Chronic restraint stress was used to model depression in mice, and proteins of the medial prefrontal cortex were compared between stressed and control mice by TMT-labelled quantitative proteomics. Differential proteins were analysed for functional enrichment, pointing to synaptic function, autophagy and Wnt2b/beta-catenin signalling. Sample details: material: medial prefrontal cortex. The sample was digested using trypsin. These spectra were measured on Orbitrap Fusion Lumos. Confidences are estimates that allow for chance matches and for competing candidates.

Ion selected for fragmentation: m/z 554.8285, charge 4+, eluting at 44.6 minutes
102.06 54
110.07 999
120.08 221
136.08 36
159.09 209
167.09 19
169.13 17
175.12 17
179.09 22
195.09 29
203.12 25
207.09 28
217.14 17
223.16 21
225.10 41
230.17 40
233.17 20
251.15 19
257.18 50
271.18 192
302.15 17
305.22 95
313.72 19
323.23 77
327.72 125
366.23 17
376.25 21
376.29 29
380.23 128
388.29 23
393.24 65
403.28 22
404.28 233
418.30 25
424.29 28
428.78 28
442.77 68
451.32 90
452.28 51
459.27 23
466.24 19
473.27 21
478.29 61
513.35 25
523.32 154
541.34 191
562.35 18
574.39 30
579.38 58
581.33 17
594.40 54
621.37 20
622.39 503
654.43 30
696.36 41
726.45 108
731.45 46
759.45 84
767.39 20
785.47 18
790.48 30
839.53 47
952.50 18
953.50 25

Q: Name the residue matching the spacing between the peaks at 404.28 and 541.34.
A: The match is histidine (H): gap 137.06, residue mass 137.06.

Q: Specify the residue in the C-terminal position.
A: Lysine [K].

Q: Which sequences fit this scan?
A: (tmtpro)-VHLMVAVEGHLFQK(tmtpro) (prob. 0.99)

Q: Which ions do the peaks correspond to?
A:
* 451.32 = y1
* 579.38 = y2
* 726.45 = y3
* 839.53 = y4
* 404.28 = b1
* 541.34 = b2
* 271.18 = b2^2+
* 654.43 = b3
* 327.72 = b3^2+
* 785.47 = b4
* 393.24 = b4^2+
* 442.77 = b5^2+
* 478.29 = b6^2+
* 562.35 = y2-17
* 376.29 = a1
* 513.35 = a2
* 167.09 = int GH-28
* 195.09 = int GH
* 223.16 = int HL-28
* 251.15 = int HL
* 302.15 = int MVA
* 102.06 = E immonium
* 110.07 = H immonium
* 120.08 = F immonium
* 305.22 = tag ion

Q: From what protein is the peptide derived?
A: Teneurin-2 (Tenm2, Q9WTS5), residues 1089 to 1102.

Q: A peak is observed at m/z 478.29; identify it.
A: The peak at m/z 478.29 is b6^2+: the first 6 residues (VHLMVA), charge 2+.

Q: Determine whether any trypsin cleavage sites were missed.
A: No missed sites.